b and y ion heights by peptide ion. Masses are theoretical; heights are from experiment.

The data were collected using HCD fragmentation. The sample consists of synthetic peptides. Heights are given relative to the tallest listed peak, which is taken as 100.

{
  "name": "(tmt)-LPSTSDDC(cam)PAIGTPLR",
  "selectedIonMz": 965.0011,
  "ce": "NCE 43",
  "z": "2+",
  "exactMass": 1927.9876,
  "ions": [[175.119,53,"y1"],[288.203,3,"y2"],[343.254,100,"b1"],[385.256,33,"y3"],[440.307,4,"b2"],[486.303,6,"y4"],[527.339,7,"b3"],[543.325,16,"y5"],[628.387,5,"b4"],[656.409,6,"y6"],[715.419,4,"b5"],[727.446,3,"y7"],[824.499,18,"y8"],[830.446,5,"b6"],[945.473,11,"b7"],[984.530,44,"y9"],[1099.556,12,"y10"],[1105.503,6,"b8"],[1202.556,1,"b9"],[1214.583,2,"y11"],[1273.593,2,"b10"],[1301.615,3,"y12"],[1402.663,2,"y13"],[1489.695,1,"y14"],[1586.748,4,"y15"]]
}

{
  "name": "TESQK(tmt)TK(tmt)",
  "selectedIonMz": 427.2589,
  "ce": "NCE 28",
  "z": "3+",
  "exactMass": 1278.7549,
  "ions": [[231.098,20,"b2"],[318.130,2,"b3"],[376.276,6,"y1"],[402.227,2,"b5++"],[417.794,20,"y3++"],[477.323,15,"y2"],[481.824,15,"y4++"],[525.340,100,"y5++"],[589.861,6,"y6++"]]
}

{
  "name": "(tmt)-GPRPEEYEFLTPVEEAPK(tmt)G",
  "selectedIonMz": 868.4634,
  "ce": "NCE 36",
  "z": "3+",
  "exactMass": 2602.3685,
  "ions": [[265.679,5,"y3++"],[287.192,1,"b1"],[383.724,4,"b5++"],[433.297,7,"y2"],[448.245,6,"b6++"],[528.300,3,"y8++"],[529.777,5,"b7++"],[530.350,100,"y3"],[540.346,3,"b3"],[578.824,1,"y9++"],[594.298,55,"b8++"],[601.387,32,"y4"],[667.833,57,"b9++"],[724.375,27,"b10++"],[730.430,16,"y5"],[774.898,14,"b11++"],[823.425,2,"b12++"],[859.472,22,"y6"],[872.959,1,"b13++"],[895.484,2,"b6"],[937.480,2,"b14++"],[958.541,7,"y7"],[1002.002,1,"b15++"],[1055.593,23,"y8"],[1058.547,2,"b7"],[1156.641,3,"y9"],[1187.589,12,"b8"],[1334.658,8,"b9"],[1447.742,3,"b10"],[1548.790,4,"b11"]]
}

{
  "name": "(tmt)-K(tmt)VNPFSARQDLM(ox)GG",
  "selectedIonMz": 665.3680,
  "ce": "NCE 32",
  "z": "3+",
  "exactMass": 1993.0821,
  "ions": [[133.061,7,"y2"],[280.096,8,"y3"],[294.218,21,"b1++"],[343.752,24,"b2++"],[393.180,2,"y4"],[400.773,100,"b3++"],[449.300,9,"b4++"],[522.834,18,"b5++"],[566.350,11,"b6++"],[587.428,10,"b1"],[597.782,2,"y11++"],[601.869,9,"b7++"],[679.919,4,"b8++"],[686.497,4,"b2"],[743.948,2,"b9++"],[800.539,9,"b3"],[801.462,21,"b10++"],[858.004,10,"b11++"],[950.436,8,"y9"],[1194.557,10,"y11"],[1308.600,2,"y12"]]
}

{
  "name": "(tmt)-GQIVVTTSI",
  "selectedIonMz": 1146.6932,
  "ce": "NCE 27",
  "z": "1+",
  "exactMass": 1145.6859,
  "ions": [[287.192,2,"b1"],[415.250,15,"b2"],[528.334,37,"b3"],[627.403,83,"b4"],[726.471,100,"b5"],[827.519,47,"b6"],[928.567,33,"b7"],[1015.599,21,"b8"]]
}

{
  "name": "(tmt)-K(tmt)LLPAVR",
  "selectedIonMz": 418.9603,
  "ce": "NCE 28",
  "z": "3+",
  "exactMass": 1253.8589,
  "ions": [[175.119,92,"y1"],[221.642,4,"y4++"],[274.187,2,"y2"],[294.218,24,"b1++"],[345.224,1,"y3"],[350.760,42,"b2++"],[407.302,100,"b3++"],[442.277,39,"y4"],[455.828,4,"b4++"],[491.347,90,"b5++"],[540.881,44,"b6++"],[555.361,4,"y5"],[668.445,5,"y6"],[813.596,1,"b3"],[981.686,1,"b5"]]
}

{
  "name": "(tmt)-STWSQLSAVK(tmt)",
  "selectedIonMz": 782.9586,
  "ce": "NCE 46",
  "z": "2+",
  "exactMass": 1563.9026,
  "ions": [[317.202,100,"b1"],[376.276,82,"y1"],[418.250,96,"b2"],[475.344,26,"y2"],[546.381,16,"y3"],[604.329,44,"b3"],[633.413,24,"y4"],[691.361,52,"b4"],[746.497,13,"y5"],[819.420,50,"b5"],[932.504,14,"b6"],[961.588,5,"y7"],[1019.536,9,"b7"]]
}

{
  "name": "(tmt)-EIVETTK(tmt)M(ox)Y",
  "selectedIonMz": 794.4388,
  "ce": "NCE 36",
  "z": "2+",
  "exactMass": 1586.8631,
  "ions": [[359.213,100,"b1"],[472.297,63,"b2"],[571.365,49,"b3"],[630.384,40,"b7++"],[686.374,4,"y3"],[700.408,51,"b4"],[703.902,5,"b8++"],[787.422,15,"y4"],[801.456,28,"b5"],[888.470,6,"y5"],[902.503,19,"b6"],[1017.512,5,"y6"],[1116.581,5,"y7"],[1229.665,2,"y8"]]
}

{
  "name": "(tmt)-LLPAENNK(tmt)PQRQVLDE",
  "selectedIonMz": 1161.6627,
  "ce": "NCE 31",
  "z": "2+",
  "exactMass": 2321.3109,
  "ions": [[343.254,43,"b1"],[456.338,68,"b2"],[624.428,3,"b4"],[753.471,9,"b5"],[759.400,3,"y6"],[785.431,6,"y11++"],[860.517,11,"b11++"],[867.514,3,"b6"],[924.546,5,"b12++"],[933.997,25,"y14++"],[974.081,18,"b13++"],[981.557,2,"b7"],[984.511,14,"y8"],[990.539,17,"y15++"],[1030.623,13,"b14++"],[1088.136,100,"b15++"],[1338.815,6,"b8"],[1569.855,2,"y11"],[1866.987,3,"y14"]]
}

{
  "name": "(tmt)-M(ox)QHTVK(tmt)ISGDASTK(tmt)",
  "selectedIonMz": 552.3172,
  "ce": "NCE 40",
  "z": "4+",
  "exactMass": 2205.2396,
  "ions": [[239.165,5,"y2++"],[321.665,29,"b3++"],[372.189,30,"b4++"],[376.276,100,"y1"],[377.206,15,"b1"],[400.571,24,"b6+++"],[421.723,4,"b5++"],[438.265,4,"b7+++"],[455.610,2,"y9+++"],[467.276,3,"b8+++"],[477.323,89,"y2"],[486.283,2,"b9+++"],[505.264,27,"b2"],[524.625,16,"b10+++"],[548.304,4,"b11+++"],[564.355,83,"y3"],[577.315,2,"b12+++"],[600.352,6,"b6++"],[635.393,52,"y4"],[642.323,9,"b3"],[682.911,42,"y9++"],[700.410,2,"b8++"],[732.445,37,"y10++"],[743.371,2,"b4"],[750.419,14,"y5"],[782.969,28,"y11++"],[786.434,8,"b10++"],[807.441,33,"y6"],[821.953,2,"b11++"],[851.499,2,"y12++"],[894.473,44,"y7"],[915.528,2,"y13++"],[1007.557,17,"y8"]]
}

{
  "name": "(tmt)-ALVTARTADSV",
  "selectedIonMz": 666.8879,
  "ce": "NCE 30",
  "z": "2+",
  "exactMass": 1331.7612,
  "ions": [[205.118,3,"y2"],[301.207,11,"b1"],[414.291,8,"b2"],[421.276,6,"b6++"],[471.800,2,"b7++"],[507.319,2,"b8++"],[513.360,6,"b3"],[564.832,100,"b9++"],[608.348,6,"b10++"],[614.407,3,"b4"],[685.445,2,"b5"],[820.416,3,"y8"],[919.484,3,"y9"],[1032.568,3,"y10"]]
}

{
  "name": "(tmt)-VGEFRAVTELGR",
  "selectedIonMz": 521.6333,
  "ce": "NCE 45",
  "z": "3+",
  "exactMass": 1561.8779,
  "ions": [[175.119,65,"y1"],[232.140,15,"y2"],[329.239,30,"b1"],[345.224,62,"y3"],[386.260,34,"b2"],[409.740,25,"b5++"],[445.258,5,"b6++"],[451.264,6,"y8++"],[474.267,19,"y4"],[494.793,8,"b7++"],[515.303,100,"b3"],[524.799,53,"y9++"],[545.316,13,"b8++"],[575.315,64,"y5"],[589.320,2,"y10++"],[609.838,37,"b9++"],[617.831,12,"y11++"],[662.371,16,"b4"],[666.380,4,"b10++"],[674.383,28,"y6"],[694.890,10,"b11++"],[745.420,53,"y7"]]
}

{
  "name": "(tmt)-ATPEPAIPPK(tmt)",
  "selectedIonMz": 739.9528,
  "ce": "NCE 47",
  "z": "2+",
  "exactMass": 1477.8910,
  "ions": [[301.207,78,"b1"],[376.276,100,"y1"],[402.255,60,"b2"],[473.328,68,"y2"],[499.308,1,"b3"],[570.381,48,"y3"],[628.350,26,"b4"],[683.465,2,"y4"],[725.403,6,"b5"],[796.440,14,"b6"],[909.524,1,"b7"]]
}